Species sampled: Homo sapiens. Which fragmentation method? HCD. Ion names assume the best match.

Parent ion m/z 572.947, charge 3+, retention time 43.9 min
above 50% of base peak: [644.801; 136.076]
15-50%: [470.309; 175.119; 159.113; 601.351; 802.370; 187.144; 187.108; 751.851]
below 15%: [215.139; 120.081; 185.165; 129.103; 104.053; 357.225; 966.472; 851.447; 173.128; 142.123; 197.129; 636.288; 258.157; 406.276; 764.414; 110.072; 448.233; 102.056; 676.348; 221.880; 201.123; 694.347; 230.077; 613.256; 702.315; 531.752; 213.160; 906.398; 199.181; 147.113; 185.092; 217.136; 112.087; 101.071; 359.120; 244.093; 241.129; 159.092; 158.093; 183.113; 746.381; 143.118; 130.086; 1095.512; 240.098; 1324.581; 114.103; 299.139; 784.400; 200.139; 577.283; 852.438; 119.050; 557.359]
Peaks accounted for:
- 175.119: y1
- 448.233: y4
- 577.283: y5
- 676.348: y6
- 906.398: y8
- 531.752: y9²⁺
- 644.801: y11²⁺
- 702.315: y12²⁺
- 751.851: y13²⁺
- 802.370: y14²⁺
- 215.139: b2
- 158.093: y1-NH3
- 636.288: y11-NH3²⁺
- 197.129: b2-H2O
- 187.144: a2
- 173.128: TV-CO internal
- 183.113: TV-H2O internal
- 201.123: TV internal
- 613.256: PERDD internal
- 102.056: imm E
- 104.053: imm M
- 112.087: imm R-NH3
Top candidate: ITVDPERDDVEAMAR
Posterior probability: 99%
Alternative assignments: nothing close
Formula: C70H117N21O27S
Explained intensity: 46%
Protein: Protein SCO2 homolog, mitochondrial (SCO2, O43819)
Location: 165-179